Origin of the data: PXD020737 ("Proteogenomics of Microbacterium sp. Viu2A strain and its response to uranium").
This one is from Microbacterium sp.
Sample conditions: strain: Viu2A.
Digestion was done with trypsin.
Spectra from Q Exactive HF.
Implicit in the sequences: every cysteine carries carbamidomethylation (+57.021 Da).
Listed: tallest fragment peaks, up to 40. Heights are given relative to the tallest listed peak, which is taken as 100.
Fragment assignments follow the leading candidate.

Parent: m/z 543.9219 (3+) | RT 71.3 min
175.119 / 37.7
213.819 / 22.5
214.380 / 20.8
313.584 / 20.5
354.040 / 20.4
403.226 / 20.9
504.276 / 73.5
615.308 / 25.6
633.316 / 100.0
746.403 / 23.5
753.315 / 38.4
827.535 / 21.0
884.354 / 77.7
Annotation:
ion	m/z
y1	175.12
y3	403.23
y4	504.28
y5	633.32
y6	746.40
b8	753.32
b9	884.35
y5-H2O	615.31
First choice: AAGHTAEDMLETLDR
Probability correct: 0.90
Chemical formula: C66H108N20O26S; Bonds covered: 6 of 14; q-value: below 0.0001